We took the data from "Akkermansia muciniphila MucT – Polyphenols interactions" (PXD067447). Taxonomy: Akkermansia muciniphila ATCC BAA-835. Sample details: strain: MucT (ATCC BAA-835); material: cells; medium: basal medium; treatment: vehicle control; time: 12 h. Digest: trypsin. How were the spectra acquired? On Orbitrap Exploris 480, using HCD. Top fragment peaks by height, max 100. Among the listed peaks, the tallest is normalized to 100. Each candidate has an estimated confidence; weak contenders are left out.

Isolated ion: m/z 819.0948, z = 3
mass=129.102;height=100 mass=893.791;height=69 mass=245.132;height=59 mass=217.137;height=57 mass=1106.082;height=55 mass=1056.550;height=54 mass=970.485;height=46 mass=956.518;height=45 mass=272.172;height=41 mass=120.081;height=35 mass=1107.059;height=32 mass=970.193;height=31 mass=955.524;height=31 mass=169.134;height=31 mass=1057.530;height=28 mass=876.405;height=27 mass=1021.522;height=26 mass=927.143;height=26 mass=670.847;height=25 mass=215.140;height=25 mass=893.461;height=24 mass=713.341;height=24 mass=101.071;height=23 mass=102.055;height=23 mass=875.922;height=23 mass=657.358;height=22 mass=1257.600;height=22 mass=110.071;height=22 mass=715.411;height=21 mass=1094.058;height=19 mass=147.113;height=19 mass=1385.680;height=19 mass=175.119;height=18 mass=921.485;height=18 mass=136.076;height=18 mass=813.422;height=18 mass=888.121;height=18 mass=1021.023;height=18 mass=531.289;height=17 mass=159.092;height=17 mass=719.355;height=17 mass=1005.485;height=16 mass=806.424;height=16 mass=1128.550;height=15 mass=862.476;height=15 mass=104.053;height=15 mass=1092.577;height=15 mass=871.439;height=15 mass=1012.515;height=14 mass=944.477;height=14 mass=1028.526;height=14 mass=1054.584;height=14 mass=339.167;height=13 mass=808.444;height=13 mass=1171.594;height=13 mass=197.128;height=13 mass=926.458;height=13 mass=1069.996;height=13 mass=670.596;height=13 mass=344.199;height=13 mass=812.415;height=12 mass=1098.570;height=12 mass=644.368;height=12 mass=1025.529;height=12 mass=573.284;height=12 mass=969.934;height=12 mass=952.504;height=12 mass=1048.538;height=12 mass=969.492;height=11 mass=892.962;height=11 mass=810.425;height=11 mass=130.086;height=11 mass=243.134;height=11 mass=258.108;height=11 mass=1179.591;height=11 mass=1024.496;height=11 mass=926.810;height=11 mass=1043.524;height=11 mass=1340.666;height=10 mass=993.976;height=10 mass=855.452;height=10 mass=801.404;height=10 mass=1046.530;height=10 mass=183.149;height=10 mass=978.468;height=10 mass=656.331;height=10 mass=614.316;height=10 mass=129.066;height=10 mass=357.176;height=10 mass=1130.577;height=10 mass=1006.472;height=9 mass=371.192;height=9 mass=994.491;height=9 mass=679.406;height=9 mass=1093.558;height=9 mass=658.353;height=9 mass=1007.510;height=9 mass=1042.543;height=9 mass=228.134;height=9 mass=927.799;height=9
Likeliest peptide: IMVAEAVDLKKECYFAILQDR
How sure: very strong
PTMs: none
Molecular formula: C110H179N27O32S2
Calculated mass: 2454.2651 Da
Bond coverage: 15 of 20
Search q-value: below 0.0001
Species: Akkermansia muciniphila
Labelled peaks: Q immonium 101.071, E immonium 102.055, M immonium 104.053, F immonium 120.081, Y immonium 136.076, y1+ 175.119, a2+ 217.137, b2+ 245.132, b3+ 344.199, internal-LQD 357.176, internal-VAEA 371.192, y4+ 531.289, y5+ 644.368, y6+ 715.411, prec-NH3+++ 813.422, y7+ 862.476, y14++ 871.439, y16++ 956.518, y17-NH3++ 1012.515, y17++ 1021.023, y17++ M+1 1021.522, y8+ 1025.529, y18++ 1056.550, y19++ 1106.082, y9+ 1128.550, y20++ 1171.594, y10+ 1257.600, y11+ 1385.680